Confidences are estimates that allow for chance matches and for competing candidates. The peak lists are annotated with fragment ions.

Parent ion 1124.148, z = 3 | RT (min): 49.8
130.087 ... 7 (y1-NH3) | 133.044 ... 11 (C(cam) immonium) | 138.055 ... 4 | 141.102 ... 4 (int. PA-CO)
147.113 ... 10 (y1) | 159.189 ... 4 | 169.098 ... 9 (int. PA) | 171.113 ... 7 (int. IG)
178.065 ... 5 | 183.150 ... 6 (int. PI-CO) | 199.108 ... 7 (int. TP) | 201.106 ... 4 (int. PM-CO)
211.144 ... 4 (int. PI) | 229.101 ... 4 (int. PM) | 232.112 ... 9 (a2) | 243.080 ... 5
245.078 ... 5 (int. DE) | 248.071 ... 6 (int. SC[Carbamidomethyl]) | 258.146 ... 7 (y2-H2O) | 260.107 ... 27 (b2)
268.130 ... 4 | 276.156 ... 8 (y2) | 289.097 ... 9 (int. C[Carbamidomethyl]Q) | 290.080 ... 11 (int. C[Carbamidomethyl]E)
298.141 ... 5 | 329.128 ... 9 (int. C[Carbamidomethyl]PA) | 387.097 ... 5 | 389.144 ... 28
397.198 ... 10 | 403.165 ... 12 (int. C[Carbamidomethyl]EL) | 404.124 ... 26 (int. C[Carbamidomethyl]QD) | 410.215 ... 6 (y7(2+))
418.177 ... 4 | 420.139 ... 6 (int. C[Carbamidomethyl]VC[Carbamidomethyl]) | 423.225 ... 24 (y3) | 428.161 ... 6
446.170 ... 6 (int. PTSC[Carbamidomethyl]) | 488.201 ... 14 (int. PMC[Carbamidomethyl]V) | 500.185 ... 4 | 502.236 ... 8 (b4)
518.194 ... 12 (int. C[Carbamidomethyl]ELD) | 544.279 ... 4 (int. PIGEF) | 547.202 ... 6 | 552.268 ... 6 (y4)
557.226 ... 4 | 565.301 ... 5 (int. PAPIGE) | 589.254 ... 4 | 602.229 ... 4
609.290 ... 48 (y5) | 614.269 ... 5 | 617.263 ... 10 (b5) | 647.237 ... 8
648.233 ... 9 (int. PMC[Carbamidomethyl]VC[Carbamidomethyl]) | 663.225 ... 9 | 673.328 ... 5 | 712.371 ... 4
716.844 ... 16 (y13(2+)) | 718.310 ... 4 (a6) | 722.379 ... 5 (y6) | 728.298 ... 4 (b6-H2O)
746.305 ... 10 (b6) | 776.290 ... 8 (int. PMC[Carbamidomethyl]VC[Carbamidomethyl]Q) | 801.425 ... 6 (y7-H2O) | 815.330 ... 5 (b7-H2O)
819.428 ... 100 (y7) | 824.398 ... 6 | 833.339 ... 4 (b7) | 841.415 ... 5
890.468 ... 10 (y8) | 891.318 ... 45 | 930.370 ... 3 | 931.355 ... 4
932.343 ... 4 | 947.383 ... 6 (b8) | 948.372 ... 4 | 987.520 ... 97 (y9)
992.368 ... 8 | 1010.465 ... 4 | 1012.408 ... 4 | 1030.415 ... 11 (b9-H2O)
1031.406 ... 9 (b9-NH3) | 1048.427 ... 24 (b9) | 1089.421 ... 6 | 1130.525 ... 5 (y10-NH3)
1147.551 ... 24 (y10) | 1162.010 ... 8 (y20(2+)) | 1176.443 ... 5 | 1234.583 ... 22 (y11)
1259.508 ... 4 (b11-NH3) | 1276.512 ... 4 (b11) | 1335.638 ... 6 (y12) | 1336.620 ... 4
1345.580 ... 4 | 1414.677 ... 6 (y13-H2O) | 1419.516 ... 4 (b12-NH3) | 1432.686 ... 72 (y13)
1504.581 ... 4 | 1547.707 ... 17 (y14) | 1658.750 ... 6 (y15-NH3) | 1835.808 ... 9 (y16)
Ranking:
#1 VC[Carbamidomethyl]ELDESNTPMC[Carbamidomethyl]VC[Carbamidomethyl]QDPTSC[Carbamidomethyl]PAPIGEFEK (very strong)
PTMs: carbamidomethylation on C2, carbamidomethylation on C12, carbamidomethylation on C14 and carbamidomethylation on C20
Formula: C138H216N36O52S5
Calculated mass: 3369.3968 Da
Matched intensity: 78%
Cleavages seen: 23 of 28
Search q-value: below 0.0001
Protein: SPARC (Sparc, P07214)
Neutral mass: 3369.422 Da

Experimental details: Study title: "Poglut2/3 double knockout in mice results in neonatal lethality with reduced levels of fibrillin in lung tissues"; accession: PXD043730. The sample originates from Mus musculus. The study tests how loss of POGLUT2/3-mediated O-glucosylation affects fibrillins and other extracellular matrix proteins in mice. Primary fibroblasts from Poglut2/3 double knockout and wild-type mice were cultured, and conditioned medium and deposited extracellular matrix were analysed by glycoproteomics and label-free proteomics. Digestion was done with trypsin. The mass spectrometer used was Q Exactive, with HCD as the fragmentation method.